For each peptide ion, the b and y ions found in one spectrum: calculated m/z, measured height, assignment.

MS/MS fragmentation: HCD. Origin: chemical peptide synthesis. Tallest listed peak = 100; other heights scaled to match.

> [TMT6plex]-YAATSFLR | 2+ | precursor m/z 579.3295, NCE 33
175.119 100 y1
288.203 5 y2
393.234 38 b1
435.271 4 y3
464.271 16 b2
522.303 6 y4
535.308 16 b3
623.351 8 y5
636.355 18 b4
694.388 15 y6
723.387 50 b5
765.425 43 y7
870.456 56 b6
983.540 28 b7

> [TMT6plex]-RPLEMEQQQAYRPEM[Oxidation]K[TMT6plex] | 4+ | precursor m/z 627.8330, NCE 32
363.229 67 b4^2
375.207 33 y4^2
493.271 100 b6^2
557.300 67 b7^2
570.308 67 y7^2
587.309 100 b12^3
621.329 67 b8^2
634.337 100 y8^2
662.674 33 b14^3
698.366 67 y9^2
720.877 67 b10^2
749.406 33 y4
762.396 33 y10^2

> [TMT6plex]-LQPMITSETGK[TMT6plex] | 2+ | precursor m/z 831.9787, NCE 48
343.254 100 b1
376.276 13 y1
433.297 18 y2
471.313 53 b2
534.345 16 y3
568.366 5 b3
663.387 4 y4
699.406 10 b4
750.419 7 y5
812.490 3 b5
851.467 6 y6
964.551 2 y7
1192.645 2 y9

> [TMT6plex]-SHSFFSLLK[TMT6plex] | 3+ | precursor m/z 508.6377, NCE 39
227.634 31 b2^2
245.184 1 y2^2
271.150 57 b3^2
317.202 8 b1
344.684 28 b4^2
376.276 90 y1
418.219 10 b5^2
454.261 36 b2
461.735 9 b6^2
489.360 100 y2
541.293 54 b3
602.444 28 y3
688.362 22 b4
689.476 51 y4
835.430 4 b5
836.544 13 y5
922.462 4 b6

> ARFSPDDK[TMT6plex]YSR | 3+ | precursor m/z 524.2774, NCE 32
175.119 59 y1
228.146 8 b2
391.740 68 y4^2
449.253 100 y5^2
462.246 10 b4
555.293 33 y7^2
573.809 52 b8^2
598.809 47 y8^2
655.341 37 b9^2
672.343 99 y9^2
674.326 65 b6
698.857 51 b10^2
789.353 50 b7

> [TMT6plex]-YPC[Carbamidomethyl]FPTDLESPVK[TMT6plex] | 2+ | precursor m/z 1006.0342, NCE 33
376.276 36 y1
393.234 100 b1
475.344 1 y2
490.286 3 b2
559.319 1 y8^2
572.397 39 y3
607.845 3 y9^2
650.317 11 b3
659.429 30 y4
681.379 4 y10^2
788.472 8 y5
797.385 17 b4
809.921 14 y12^2
901.556 19 y6
995.486 1 b6
1016.583 3 y7
1110.513 10 b7
1117.630 2 y8
1214.683 17 y9
1223.597 2 b8
1352.639 4 b9
1361.751 3 y10
1439.671 2 b10
1618.835 8 y12

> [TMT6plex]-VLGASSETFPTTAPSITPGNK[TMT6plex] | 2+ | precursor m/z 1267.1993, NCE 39
329.239 31 b1
376.276 17 y1
442.323 20 b2
490.319 5 y2
499.344 13 b3
570.381 15 b4
644.393 100 y4
657.413 12 b5
744.445 9 b6
745.441 23 y5
858.525 6 y6
873.488 25 b7
945.557 4 y7
974.536 26 b8
1042.609 29 y8
1113.646 7 y9
1121.604 24 b9
1214.694 5 y10
1412.795 9 y12
1420.752 5 b12

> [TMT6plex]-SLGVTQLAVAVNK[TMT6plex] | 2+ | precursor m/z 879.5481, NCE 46
317.202 76 b1
376.276 26 y1
430.286 39 b2
472.311 1 y7^2
487.308 100 b3
490.319 29 y2
586.376 52 b4
589.387 13 y3
660.424 18 y4
687.424 29 b5
759.493 6 y5
815.482 44 b6
830.530 5 y6
928.567 19 b7
943.614 2 y7
999.604 15 b8
1098.672 4 b9
1169.709 1 b10

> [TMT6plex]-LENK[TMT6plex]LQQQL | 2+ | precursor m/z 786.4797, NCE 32
132.102 1 y1
260.160 5 y2
343.254 21 b1
388.219 3 y3
472.297 41 b2
516.278 1 y4
528.845 25 b5^2
586.340 5 b3
592.874 58 b6^2
629.362 2 y5
656.903 80 b7^2
720.932 100 b8^2
943.598 8 b4
986.620 4 y6
1056.682 9 b5
1100.662 11 y7
1184.740 12 b6
1229.705 13 y8
1312.799 4 b7

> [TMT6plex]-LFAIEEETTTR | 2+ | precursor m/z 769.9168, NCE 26
175.119 26 y1
276.167 5 y2
343.254 87 b1
377.214 4 y3
478.262 42 y4
490.323 38 b2
561.360 37 b3
607.305 32 y5
674.444 28 b4
736.347 36 y6
803.486 39 b5
865.390 28 y7
932.529 37 b6
978.474 29 y8
1049.511 40 y9
1061.572 41 b7
1162.619 13 b8
1196.579 100 y10
1263.667 6 b9

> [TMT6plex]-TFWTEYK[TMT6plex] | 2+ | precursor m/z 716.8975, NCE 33
331.218 97 b1
376.276 100 y1
478.286 75 b2
539.339 79 y2
664.366 41 b3
668.382 49 y3
765.413 22 b4
769.429 74 y4
894.456 47 b5
955.509 57 y5
1057.519 16 b6
1102.577 44 y6

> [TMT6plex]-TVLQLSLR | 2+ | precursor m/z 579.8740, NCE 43
175.119 100 y1
288.203 9 y2
331.218 44 b1
365.235 5 y6^2
375.235 13 y3
430.286 74 b2
488.319 11 y4
543.370 72 b3
616.378 9 y5
671.429 76 b4
729.462 15 y6
784.513 19 b5
828.530 17 y7
871.545 16 b6

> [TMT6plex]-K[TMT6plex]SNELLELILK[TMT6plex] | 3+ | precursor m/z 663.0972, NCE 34
294.218 1 b1^2
376.276 36 y1
394.755 3 b3^2
459.276 33 b4^2
489.360 57 y2
515.818 45 b5^2
572.361 47 b6^2
587.428 1 b1
602.444 33 y3
636.882 100 b7^2
693.424 73 b8^2
715.528 19 y4
749.966 30 b9^2
806.508 7 b10^2
844.570 15 y5
957.655 7 y6
1030.630 2 b5
1070.739 3 y7
1143.714 1 b6
1272.756 1 b7